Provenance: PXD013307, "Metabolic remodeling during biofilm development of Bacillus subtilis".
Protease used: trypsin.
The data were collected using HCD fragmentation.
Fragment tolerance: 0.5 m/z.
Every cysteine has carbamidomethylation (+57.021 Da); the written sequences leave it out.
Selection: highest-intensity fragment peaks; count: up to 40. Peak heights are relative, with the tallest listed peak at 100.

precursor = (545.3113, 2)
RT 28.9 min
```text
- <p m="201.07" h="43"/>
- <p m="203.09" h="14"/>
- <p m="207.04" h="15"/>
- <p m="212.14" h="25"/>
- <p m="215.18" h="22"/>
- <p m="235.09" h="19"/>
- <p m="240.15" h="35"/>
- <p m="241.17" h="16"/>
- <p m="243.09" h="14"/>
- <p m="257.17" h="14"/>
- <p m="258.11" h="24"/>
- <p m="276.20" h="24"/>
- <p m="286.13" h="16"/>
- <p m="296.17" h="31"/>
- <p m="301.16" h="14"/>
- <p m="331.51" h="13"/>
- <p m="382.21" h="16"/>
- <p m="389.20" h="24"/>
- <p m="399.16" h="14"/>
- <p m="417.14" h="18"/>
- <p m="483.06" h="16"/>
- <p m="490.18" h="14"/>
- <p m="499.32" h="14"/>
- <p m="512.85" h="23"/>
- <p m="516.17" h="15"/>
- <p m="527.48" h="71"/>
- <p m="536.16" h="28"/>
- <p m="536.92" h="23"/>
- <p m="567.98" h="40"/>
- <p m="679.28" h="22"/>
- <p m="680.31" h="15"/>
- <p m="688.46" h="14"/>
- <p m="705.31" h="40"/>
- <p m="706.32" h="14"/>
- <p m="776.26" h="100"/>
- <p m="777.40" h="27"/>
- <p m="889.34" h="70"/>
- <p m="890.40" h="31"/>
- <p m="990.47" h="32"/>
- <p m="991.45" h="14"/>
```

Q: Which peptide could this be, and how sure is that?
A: VTIANTTLEK
Probability: 99%

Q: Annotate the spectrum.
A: 276.20 y(2); 389.20 y(3); 490.18 y(4); 705.31 y(6); 776.26 y(7); 889.34 y(8); 990.47 y(9); 201.07 b(2); 499.32 b(5); 258.11 y(2)-H2O; 286.13 a(3); 296.17 b(3)-H2O or y(5) 2+; 536.16 prec-H2O 2+; 706.32 y(6) iso1; 777.40 y(7) iso1; 890.40 y(8) iso1; 991.45 y(9) iso1

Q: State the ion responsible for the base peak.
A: Ion y(7) is the peak at m/z 776.26: the last 7 residues (ANTTLEK), charge 1+.